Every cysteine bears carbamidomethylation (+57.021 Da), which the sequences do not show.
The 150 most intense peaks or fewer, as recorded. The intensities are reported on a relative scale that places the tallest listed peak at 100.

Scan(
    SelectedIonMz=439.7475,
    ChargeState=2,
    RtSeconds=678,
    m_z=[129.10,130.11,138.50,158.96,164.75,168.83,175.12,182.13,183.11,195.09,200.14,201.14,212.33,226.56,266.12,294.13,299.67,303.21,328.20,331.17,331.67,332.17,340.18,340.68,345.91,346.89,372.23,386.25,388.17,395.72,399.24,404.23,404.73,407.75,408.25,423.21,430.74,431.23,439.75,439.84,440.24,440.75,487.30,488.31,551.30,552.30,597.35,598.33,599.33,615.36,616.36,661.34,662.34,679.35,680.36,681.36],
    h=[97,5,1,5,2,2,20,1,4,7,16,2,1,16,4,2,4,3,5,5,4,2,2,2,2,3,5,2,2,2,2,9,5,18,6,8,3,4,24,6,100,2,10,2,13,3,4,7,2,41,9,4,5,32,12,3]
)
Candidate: AKQTM[Oxidation]KR 0.99
Mods: oxidation on M5
Molecular formula: C35H67N13O11S
Calculated monoisotopic mass: 877.4804 Da
Matched intensity: 49%
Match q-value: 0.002
Precursor neutral mass: 877.480 Da
Identified fragments: {"175.12": "y_1", "182.13": "b_2-H2O", "183.11": "b_2-NH3", "200.14": "b_2", "201.14": "b_2 iso1", "303.21": "y_2", "328.20": "b_3", "331.17": "y_5-H2O++", "331.67": "y_5-NH3++", "332.17": "y_5-NH3++ iso1", "340.18": "y_5++", "340.68": "y_5++ iso1", "372.23": "y_6-CH4SO++", "386.25": "y_3-CH4SO", "395.72": "y_6-NH3++", "404.23": "y_6++", "404.73": "y_6++ iso1", "407.75": "precursor-CH4SO++", "408.25": "precursor-CH4SO++ iso1", "430.74": "precursor-H2O++", "431.23": "precursor-NH3++", "439.75": "precursor++", "487.30": "y_4-CH4SO", "488.31": "y_4-CH4SO iso1", "551.30": "y_4", "552.30": "y_4 iso1", "615.36": "y_5-CH4SO", "616.36": "y_5-CH4SO iso1", "661.34": "y_5-H2O", "679.35": "y_5", "680.36": "y_5 iso1", "681.36": "y_5 iso2"}

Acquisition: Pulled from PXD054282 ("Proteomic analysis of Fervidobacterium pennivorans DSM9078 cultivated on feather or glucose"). Sample source (organism): Fervidobacterium pennivorans DSM 9078. Recorded for this sample: strain: DSM 9078; genome: CP003260. The protein sample was treated with trypsin for digestion. Measured on Orbitrap Exploris 480.